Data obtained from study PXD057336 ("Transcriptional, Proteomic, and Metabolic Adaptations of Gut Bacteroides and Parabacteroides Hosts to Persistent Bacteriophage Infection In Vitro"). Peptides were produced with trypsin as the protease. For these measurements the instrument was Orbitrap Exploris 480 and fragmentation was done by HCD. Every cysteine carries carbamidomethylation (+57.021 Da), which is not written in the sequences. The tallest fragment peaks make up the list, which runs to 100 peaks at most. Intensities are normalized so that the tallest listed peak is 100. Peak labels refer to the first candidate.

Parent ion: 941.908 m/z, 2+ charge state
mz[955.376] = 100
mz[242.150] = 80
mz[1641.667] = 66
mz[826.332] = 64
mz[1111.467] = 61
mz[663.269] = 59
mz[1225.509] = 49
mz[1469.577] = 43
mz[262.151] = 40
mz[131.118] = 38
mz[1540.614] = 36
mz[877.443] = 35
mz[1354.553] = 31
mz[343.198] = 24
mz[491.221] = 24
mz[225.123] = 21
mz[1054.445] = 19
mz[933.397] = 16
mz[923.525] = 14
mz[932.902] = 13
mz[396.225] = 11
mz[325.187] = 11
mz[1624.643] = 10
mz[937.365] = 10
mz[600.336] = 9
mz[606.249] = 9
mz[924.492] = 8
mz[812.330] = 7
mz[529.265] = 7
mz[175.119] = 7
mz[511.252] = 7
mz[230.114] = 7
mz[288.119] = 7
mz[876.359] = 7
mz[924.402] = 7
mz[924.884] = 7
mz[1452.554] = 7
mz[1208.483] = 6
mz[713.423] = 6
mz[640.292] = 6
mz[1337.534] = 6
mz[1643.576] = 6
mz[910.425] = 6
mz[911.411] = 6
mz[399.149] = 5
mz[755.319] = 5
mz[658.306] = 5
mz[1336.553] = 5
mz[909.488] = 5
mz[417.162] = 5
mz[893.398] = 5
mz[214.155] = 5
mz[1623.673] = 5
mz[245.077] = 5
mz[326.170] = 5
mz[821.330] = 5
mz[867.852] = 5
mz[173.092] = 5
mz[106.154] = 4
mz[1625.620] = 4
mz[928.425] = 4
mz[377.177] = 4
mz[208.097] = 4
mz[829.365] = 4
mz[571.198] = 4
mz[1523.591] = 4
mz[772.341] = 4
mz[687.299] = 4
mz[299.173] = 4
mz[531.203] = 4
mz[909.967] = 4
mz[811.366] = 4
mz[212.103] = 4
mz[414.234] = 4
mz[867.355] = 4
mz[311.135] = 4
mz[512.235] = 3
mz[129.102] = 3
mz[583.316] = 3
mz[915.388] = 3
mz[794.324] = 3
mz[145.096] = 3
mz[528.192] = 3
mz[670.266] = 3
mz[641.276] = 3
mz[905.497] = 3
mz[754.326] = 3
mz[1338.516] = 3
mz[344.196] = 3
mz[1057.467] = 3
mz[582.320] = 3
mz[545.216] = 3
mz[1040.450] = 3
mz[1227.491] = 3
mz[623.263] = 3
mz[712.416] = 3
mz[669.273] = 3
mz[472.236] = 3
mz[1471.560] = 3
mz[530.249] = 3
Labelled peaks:
ion	m/z
internal TA-CO	145.096
internal TA	173.092
y1+	175.119
internal QT-H2O	212.103
a2+	214.155
b2-NH3+	225.123
internal QT	230.114
b2+	242.150
internal DE	245.077
y2+	262.151
internal TAD	288.119
b3-H2O+	325.187
b3-NH3+	326.170
b3+	343.198
y3+	377.177
b4-H2O+	396.225
b4+	414.234
internal TADE	417.162
y4+	491.221
b5-H2O+	511.252
b5-NH3+	512.235
b5+	529.265
y5+	606.249
b6-H2O+	640.292
b6-NH3+	641.276
b6+	658.306
y6+	663.269
y12-NH3++	669.273
b7-NH3+	755.319
b7+	772.341
b8-H2O+	811.366
y15++	821.330
y7+	826.332
b8+	829.365
y16-H2O++	876.359
b9-H2O+	910.425
b9-NH3+	911.411
p-H2O++	932.902
p-NH3++	933.397
y8-H2O+	937.365
y8+	955.376
b10-NH3+	1040.450
y9+	1054.445
y10+	1111.467
y11-NH3+	1208.483
y11+	1225.509
y12-H2O+	1336.553
y12-NH3+	1337.534
y12+	1354.553
y13-NH3+	1452.554
y13+	1469.577
y14-NH3+	1523.591
y14+	1540.614
y15-NH3+	1624.643
y15+	1641.667
Match: LQTADENGVEYGDNDSR (confident, 99%)
Mods: none
Calculated monoisotopic mass: 1881.7977 Da
Share of listed intensity explained: 78%
Backbone bonds with an ion: 15 of 16
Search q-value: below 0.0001
Order not shown by the fragments: L1-Q2